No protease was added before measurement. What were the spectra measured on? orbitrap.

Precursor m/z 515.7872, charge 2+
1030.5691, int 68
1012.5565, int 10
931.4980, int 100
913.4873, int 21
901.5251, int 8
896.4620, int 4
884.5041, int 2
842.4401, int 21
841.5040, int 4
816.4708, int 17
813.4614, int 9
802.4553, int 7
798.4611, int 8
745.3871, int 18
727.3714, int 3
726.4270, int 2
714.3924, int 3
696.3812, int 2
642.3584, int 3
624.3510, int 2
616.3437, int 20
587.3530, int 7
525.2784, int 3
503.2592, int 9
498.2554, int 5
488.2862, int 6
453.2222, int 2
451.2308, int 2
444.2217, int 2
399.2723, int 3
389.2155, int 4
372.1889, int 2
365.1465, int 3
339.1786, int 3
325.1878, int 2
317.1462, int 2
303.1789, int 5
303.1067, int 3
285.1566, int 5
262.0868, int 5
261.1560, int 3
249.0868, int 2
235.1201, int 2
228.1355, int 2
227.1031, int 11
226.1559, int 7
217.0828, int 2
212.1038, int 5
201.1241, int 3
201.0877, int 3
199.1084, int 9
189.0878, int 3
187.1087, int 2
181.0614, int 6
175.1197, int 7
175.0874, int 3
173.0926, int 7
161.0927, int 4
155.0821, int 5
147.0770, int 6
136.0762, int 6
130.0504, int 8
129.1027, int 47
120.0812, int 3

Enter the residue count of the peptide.
9 residues.

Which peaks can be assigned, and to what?
| m/z | ion |
|---|---|
| 173.0926 | a2 |
| 201.0877 | b2 |
| 372.1889 | y3-17 |
| 389.2155 | y3 |
| 444.2217 | b4 |
| 488.2862 | y4 |
| 525.2784 | b5-18 |
| 587.3530 | y5 |
| 624.3510 | b6-18 |
| 642.3584 | b6 |
| 726.4270 | y6-17 |
| 798.4611 | b7 |
| 813.4614 | y7-17 |
| 884.5041 | y8-17 |
| 896.4620 | b8-17 |
| 901.5251 | y8 |
| 913.4873 | b8 |
| 1030.5691 | p |

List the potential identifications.
EASRVVRDV
Confidence in the match: 99%

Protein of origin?
MAP kinase-interacting serine/threonine-protein kinase 1 (MKNK1, Q9BUB5), residues 146 to 154.